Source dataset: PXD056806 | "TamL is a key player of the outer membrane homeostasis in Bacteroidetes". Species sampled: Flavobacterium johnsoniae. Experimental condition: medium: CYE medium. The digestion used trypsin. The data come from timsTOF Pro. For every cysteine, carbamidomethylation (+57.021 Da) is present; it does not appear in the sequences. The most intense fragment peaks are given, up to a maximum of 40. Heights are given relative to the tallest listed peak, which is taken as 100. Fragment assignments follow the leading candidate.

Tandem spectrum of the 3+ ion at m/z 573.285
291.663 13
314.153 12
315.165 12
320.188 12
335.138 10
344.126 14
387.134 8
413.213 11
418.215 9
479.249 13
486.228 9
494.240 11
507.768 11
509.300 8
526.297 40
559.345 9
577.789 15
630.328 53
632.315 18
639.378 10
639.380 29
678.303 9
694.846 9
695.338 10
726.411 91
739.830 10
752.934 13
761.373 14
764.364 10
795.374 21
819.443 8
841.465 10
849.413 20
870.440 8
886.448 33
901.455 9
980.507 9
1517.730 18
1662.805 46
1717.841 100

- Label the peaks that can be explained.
  b3-NH3 = 314.153, y3 = 413.213, y8++ = 479.249, y4 = 526.297, b6 = 630.328, y5 = 639.380, y6 = 726.411, b7 = 761.373, y14++ = 795.374, y7 = 886.448, parent = 1717.841

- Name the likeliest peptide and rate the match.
  KAMLAN[Deamidated]MACSLIEHK
Reliability: very likely

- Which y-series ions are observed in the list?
  y3, y4, y5, y6, y7, y8 and y14.

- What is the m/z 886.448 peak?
  That peak, m/z 886.448, is y7: the last 7 residues (CSLIEHK), charge 1+.

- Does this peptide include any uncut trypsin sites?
  Missed after K1; count 1.

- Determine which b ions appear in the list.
  b6 and b7.